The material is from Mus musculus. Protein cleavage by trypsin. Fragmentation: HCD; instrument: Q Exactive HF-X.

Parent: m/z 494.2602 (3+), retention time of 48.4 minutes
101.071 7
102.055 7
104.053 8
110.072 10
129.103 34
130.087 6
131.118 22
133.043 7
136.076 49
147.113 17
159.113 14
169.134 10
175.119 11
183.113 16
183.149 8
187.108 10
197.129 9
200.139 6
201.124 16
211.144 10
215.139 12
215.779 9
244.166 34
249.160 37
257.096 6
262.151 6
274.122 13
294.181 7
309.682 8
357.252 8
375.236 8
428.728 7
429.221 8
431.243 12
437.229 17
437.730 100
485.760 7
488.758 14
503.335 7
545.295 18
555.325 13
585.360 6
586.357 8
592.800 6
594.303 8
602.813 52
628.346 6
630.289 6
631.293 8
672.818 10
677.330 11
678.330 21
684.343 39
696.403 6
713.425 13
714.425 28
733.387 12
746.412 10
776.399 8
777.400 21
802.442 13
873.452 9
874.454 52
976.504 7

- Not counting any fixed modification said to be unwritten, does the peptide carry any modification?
  Negative.

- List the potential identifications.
  1) LYDLDKDDKISR	confident

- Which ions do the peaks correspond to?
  {"Imm-Y": 136.076, "y1+": 175.119, "a2+": 249.160, "y2+": 262.151, "y5++": 309.682, "y3+": 375.236, "y7++": 431.243, "y8++": 488.758, "y4+": 503.335, "y9++": 545.295, "y10-NH3++": 594.303, "y10++": 602.813, "y11++": 684.343, "y6+": 733.387, "y8+": 976.504}

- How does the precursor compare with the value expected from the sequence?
  The calculated m/z is 494.2596, so the error is +1.2 ppm.